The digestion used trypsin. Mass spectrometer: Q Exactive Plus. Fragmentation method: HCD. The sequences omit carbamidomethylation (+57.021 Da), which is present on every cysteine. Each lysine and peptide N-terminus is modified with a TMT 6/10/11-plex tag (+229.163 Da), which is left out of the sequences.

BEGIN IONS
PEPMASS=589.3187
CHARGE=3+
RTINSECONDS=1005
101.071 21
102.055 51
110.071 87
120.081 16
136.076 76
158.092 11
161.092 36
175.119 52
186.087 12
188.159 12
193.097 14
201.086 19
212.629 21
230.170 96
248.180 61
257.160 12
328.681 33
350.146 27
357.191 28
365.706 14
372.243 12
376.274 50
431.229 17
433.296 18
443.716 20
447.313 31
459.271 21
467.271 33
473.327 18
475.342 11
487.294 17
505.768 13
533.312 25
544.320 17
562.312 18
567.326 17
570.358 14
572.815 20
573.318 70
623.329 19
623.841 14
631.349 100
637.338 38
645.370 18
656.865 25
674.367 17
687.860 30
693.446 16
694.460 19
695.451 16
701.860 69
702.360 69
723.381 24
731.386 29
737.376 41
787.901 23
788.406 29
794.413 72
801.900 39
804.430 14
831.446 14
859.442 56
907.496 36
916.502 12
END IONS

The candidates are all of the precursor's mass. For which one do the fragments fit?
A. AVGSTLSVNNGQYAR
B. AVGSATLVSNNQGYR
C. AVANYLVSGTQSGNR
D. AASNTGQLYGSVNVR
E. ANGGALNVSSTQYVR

Choose D, AASNTGQLYGSVNVR.

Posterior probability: 99%
Interpreted peaks: immonium Q (101.07), immonium Y (136.08), y1-NH3 (158.09), y1 (175.12), cleaved tag (230.17), y2-NH3 (257.16), b2 (372.24), b3 (459.27), y4 (487.29), b4 (573.32), y6 (631.35), b5 (674.37), b6 (731.39), y7 (794.41), a7 (831.45), b7 (859.44), y8 (907.50)